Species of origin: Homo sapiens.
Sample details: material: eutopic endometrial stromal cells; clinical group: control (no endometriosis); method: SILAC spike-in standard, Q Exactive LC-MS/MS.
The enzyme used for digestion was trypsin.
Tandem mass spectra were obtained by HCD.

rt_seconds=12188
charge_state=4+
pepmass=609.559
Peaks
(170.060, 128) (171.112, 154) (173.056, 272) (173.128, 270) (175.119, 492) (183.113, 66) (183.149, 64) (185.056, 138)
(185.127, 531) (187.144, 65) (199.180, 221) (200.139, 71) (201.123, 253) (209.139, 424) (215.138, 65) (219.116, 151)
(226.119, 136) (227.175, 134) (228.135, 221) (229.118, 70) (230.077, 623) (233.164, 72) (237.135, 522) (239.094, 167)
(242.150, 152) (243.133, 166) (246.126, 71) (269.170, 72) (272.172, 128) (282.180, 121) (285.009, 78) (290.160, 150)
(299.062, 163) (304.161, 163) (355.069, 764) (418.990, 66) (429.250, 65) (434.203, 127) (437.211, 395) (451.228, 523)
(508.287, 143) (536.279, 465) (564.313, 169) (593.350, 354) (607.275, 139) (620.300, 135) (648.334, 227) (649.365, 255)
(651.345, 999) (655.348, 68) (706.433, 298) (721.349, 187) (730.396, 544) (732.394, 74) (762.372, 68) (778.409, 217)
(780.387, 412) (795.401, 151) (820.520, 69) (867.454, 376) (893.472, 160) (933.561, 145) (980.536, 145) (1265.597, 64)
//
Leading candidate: HVAEVLEYTKDEQLESLFQ(+0.98)R
Assignment confidence: 0.99
PTMs: deamidation on Q19
Chemical formula: C108H167N27O37
Share of listed intensity explained: 41%
Cleavages seen: 13 of 19
Source protein: Eukaryotic translation initiation factor 2 subunit 1 (EIF2S1, P05198)
Residues: 114-133
Observed mass: 2434.207 Da
Marked peaks:
y1: 175.119
a2: 209.139
y3^2: 226.119
b2: 237.135
b3-H2O: 290.160
y2: 304.161
y3-NH3: 434.203
b4: 437.211
y3: 451.228
a5: 508.287
b5: 536.279
y4: 564.313
b6: 649.365
y5: 651.345
y6-H2O: 762.372
b7: 778.409
y6: 780.387
y7: 893.472
y10: 1265.597